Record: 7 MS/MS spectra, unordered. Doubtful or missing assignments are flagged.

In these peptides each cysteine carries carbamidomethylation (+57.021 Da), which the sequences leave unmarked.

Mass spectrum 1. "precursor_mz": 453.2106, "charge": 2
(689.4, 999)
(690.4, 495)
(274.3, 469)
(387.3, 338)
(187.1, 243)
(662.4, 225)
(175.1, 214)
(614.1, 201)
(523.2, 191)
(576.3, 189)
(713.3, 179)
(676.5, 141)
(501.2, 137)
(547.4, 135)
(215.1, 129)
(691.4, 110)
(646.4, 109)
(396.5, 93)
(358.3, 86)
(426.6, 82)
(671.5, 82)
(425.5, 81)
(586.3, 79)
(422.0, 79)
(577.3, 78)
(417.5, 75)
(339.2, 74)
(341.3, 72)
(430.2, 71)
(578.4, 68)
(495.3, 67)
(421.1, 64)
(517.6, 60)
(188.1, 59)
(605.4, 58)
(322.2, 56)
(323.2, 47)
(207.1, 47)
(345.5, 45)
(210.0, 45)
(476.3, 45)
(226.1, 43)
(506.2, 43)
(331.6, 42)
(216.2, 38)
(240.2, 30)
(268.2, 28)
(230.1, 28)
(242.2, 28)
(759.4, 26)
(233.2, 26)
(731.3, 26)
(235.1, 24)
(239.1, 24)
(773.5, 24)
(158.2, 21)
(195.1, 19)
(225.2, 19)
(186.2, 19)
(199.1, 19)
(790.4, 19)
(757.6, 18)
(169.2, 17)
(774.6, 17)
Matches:
  ENDCIVR (prob. 0.90)
Fragment annotation:
m/z 158.2: y1-NH3
m/z 175.1: y1
m/z 226.1: b2-H2O
m/z 274.3: y2
m/z 341.3: b3-H2O
m/z 387.3: y3
m/z 501.2: b4-H2O
m/z 547.4: y4
m/z 662.4: y5
m/z 713.3: b6-H2O
m/z 731.3: b6
m/z 759.4: y6-NH3

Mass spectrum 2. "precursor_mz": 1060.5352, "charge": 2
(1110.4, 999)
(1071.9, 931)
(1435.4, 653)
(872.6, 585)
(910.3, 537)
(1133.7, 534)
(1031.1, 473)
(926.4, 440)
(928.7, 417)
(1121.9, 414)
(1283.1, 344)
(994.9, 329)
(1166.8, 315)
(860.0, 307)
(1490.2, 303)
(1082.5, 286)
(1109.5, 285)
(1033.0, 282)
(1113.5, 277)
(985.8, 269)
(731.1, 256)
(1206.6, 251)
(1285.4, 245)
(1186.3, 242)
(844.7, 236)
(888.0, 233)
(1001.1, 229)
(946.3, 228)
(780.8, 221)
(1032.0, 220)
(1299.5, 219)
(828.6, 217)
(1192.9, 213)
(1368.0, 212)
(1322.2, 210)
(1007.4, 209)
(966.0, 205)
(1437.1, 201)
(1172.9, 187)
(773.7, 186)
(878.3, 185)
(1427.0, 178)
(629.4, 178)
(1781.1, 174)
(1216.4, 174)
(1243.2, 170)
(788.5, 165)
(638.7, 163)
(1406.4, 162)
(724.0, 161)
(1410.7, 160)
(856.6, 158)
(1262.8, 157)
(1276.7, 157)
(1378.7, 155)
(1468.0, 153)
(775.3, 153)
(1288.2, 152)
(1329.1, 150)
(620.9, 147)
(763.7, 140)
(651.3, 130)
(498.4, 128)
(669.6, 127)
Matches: no confident match

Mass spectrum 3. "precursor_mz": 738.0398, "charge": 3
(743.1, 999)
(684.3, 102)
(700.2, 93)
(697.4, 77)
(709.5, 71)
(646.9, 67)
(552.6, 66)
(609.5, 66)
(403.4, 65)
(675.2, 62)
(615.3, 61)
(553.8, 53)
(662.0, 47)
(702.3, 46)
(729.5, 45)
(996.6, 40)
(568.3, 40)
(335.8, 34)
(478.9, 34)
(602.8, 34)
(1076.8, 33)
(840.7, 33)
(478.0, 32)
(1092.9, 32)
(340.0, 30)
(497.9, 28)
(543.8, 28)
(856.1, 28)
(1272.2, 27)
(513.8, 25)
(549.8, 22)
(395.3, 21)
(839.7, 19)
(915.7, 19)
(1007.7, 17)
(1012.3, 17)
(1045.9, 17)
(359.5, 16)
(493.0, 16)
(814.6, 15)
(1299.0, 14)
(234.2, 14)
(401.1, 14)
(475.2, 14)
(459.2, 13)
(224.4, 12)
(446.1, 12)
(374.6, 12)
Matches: no confident match

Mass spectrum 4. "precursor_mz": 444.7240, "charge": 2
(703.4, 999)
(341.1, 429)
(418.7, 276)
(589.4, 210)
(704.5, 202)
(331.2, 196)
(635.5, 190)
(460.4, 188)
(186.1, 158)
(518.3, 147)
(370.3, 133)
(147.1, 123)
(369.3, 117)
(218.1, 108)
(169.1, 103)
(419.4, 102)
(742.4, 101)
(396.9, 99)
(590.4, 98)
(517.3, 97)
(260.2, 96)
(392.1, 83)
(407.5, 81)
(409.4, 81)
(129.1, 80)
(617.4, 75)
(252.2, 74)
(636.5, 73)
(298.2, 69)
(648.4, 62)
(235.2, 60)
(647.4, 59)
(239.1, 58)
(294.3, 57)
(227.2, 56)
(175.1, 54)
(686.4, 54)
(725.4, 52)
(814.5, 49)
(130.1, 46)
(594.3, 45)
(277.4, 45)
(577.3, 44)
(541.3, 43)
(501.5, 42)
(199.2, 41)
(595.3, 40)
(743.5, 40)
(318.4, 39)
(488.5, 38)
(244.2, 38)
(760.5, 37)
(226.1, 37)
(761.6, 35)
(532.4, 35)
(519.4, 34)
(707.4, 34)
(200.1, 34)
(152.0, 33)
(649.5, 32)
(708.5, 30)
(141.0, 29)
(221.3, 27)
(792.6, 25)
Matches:
  GQNEEALK (prob. 0.98)
Fragment annotation:
m/z 129.1: y1-H2O
m/z 147.1: y1
m/z 169.1: b2-NH3
m/z 186.1: b2
m/z 260.2: y2
m/z 331.2: y3
m/z 460.4: y4
m/z 541.3: b5-NH3
m/z 589.4: y5
m/z 590.4: y5 M+1
m/z 686.4: y6-NH3
m/z 703.4: y6
m/z 704.5: y6 M+1
m/z 725.4: b7-NH3
m/z 742.4: b7
m/z 743.5: b7 M+1
m/z 814.5: y7-NH3

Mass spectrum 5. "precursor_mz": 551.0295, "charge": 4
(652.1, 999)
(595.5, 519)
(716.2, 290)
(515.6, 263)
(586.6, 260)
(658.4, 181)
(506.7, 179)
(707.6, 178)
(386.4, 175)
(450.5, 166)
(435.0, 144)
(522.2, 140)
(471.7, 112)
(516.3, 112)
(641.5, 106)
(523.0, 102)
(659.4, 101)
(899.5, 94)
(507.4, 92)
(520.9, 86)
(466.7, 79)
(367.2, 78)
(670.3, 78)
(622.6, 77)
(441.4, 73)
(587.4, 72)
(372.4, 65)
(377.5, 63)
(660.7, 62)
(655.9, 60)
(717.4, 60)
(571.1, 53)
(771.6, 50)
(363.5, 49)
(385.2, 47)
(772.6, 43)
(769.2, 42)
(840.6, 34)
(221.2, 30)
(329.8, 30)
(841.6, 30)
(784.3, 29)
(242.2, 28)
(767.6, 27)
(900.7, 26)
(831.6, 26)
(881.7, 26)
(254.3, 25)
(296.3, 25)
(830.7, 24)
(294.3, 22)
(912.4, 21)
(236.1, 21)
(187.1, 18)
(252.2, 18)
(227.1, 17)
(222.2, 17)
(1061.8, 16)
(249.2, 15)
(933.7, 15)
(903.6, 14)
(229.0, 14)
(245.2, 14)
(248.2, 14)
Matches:
  SRGELDLQLQEYQHSLER (prob. 0.99)
Fragment annotation:
m/z 329.8: b6++
m/z 385.2: y6++
m/z 386.4: b7++
m/z 435.0: y10+++
m/z 450.5: b8++
m/z 506.7: b9++
m/z 515.6: y12+++
m/z 571.1: b10++
m/z 595.5: y9++
m/z 641.5: y5
m/z 652.1: y10++
m/z 658.4: b6
m/z 659.4: b6 M+1
m/z 716.2: y11++
m/z 771.6: b7
m/z 899.5: b8
m/z 900.7: b8 M+1

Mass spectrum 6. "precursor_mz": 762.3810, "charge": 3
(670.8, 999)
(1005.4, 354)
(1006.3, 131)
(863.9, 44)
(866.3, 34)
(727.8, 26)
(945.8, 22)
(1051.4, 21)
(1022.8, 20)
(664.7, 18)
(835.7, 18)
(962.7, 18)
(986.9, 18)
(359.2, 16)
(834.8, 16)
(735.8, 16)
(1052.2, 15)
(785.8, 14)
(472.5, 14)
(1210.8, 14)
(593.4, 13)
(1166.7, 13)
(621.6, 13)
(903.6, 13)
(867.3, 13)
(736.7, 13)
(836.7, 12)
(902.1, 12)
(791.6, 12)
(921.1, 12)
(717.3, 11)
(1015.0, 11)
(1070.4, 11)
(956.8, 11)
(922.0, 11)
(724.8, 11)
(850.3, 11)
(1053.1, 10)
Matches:
  LYPWGVVEVENPEHNDFLK (prob. 0.98)
Fragment annotation:
m/z 863.9: y15++
m/z 1005.4: y17++

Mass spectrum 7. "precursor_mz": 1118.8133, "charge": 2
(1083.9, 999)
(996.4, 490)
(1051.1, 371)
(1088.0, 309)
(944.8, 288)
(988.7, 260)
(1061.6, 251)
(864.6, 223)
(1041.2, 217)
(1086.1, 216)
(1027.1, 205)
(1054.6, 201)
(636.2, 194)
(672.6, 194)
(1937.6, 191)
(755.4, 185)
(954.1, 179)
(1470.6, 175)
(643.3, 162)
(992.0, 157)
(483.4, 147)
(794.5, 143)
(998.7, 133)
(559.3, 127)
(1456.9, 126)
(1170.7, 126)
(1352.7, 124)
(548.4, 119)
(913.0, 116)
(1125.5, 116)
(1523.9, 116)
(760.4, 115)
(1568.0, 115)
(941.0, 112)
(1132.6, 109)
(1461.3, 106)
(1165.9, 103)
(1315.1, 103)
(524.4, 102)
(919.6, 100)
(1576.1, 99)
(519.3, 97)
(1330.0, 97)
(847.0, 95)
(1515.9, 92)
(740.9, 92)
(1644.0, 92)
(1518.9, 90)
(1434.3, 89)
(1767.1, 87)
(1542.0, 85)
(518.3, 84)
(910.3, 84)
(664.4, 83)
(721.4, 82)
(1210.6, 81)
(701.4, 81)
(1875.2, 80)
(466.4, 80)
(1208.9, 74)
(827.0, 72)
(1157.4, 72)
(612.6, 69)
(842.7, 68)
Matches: none found

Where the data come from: Sample species: Homo sapiens. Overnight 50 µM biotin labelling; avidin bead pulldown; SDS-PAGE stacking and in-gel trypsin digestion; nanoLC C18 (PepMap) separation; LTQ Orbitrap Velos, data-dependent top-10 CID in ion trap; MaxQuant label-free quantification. Proteolysis was carried out with trypsin. The experiment used LTQ Orbitrap Velos as its mass spectrometer. Fragments were measured at unit resolution, so match them within 0.5 m/z.